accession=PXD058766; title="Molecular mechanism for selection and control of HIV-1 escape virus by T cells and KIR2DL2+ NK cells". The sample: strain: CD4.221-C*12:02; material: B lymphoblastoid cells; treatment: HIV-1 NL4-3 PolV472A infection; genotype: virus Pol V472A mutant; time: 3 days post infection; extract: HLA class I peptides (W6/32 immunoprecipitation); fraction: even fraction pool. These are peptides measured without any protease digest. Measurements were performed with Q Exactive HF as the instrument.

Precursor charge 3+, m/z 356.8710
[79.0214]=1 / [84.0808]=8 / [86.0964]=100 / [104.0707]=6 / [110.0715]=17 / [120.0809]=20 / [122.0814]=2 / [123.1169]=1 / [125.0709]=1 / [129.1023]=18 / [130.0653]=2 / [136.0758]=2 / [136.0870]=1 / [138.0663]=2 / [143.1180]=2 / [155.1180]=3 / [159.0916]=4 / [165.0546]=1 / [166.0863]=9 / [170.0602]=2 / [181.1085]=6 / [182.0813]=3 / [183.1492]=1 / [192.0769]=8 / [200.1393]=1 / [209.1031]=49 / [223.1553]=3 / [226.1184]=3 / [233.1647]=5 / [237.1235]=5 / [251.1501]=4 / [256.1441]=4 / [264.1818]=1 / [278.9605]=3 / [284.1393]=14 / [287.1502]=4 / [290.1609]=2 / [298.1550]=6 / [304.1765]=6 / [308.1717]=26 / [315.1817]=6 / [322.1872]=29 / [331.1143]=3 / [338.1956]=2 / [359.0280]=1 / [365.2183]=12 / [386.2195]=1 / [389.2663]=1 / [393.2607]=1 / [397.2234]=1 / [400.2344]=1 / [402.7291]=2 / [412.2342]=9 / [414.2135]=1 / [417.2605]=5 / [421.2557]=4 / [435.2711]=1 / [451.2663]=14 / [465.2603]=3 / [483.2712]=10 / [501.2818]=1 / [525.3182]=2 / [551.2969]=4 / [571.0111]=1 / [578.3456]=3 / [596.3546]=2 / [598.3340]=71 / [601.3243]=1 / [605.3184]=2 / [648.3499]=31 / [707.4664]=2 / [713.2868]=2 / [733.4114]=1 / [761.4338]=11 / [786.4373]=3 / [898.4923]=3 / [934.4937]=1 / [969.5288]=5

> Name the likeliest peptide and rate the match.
{"VAHLPWKAF": "secure"}

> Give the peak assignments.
{"84.0808": "Imm-K-NH3", "86.0964": "Imm-L/I", "110.0715": "Imm-H", "120.0809": "Imm-F", "143.1180": "a2", "159.0916": "Imm-W", "166.0863": "y1", "181.1085": "int(AH-CO)", "200.1393": "int(KA)", "209.1031": "int(AH)", "223.1553": "int(HL-CO)", "237.1235": "y2", "251.1501": "int(HL)", "256.1441": "int(PW-CO)", "284.1393": "int(PW)", "290.1609": "b3-H2O", "308.1717": "b3", "315.1817": "int(WK)", "322.1872": "int(AHL)", "365.2183": "y3", "386.2195": "int(WKA)", "393.2607": "a4", "397.2234": "int(LPW)", "412.2342": "int(PWK)", "421.2557": "b4", "483.2712": "int(PWKA)", "525.3182": "int(LPWK)", "551.2969": "y4", "648.3499": "y5", "761.4338": "y6", "898.4923": "y7", "969.5288": "y8"}

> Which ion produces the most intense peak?
The annotation at m/z 86.0964 is Imm-L/I, which stands for the immonium ion of leucine or isoleucine.